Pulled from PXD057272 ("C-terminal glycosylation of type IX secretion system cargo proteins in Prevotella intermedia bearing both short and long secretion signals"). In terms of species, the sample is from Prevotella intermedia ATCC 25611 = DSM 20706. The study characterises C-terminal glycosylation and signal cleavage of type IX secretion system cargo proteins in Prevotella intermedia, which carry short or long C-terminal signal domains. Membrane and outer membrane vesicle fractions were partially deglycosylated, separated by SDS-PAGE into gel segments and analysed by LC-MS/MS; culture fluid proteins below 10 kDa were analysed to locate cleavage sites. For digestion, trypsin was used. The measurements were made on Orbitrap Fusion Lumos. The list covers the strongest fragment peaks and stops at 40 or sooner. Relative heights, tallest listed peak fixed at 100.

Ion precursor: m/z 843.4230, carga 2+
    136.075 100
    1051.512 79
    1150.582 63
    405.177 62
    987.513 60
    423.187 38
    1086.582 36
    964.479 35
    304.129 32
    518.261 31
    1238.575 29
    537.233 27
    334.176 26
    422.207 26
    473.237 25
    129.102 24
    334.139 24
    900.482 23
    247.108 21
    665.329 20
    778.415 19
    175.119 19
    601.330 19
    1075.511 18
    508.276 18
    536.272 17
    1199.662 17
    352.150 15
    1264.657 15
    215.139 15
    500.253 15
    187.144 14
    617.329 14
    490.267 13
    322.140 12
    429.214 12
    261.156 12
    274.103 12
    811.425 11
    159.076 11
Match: ASYTLVSGQ(+0.98)LKDM(+15.99)QK, confident
PTMs: deamidation on Q9 and oxidation on M13 | Molecular formula: C72H120N18O26S | Precursor mass error: -1.6 ppm | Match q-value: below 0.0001 | Observed mass: 1684.831 Da | Order not shown by the fragments: A1-S2, G8-Q9, M13-K15
Fragment annotation:
- y(1)-H2O, 129.10
- imm Y, 136.08
- b(2), 159.08
- int. TL-CO, 187.14
- int. TL, 215.14
- int. SGQ(+0.98), 274.10
- b(3)-H2O, 304.13
- b(3), 322.14
- int. SYT-H2O, 334.14
- int. SYT, 352.15
- b(4)-H2O, 405.18
- y(3), 422.21
- b(4), 423.19
- y(4)-CH4SO, 473.24
- a(5), 508.28
- b(5)-H2O, 518.26
- b(5), 536.27
- y(4), 537.23
- y(5)-CH4SO, 601.33
- b(6)-H2O, 617.33
- y(5), 665.33
- y(6), 778.42
- precursor-CH4SO(2+), 811.43
- y(8)-CH4SO, 900.48
- y(8), 964.48
- y(9)-CH4SO, 987.51
- y(9), 1051.51
- y(10)-CH4SO, 1086.58
- y(10), 1150.58
- y(11)-CH4SO, 1199.66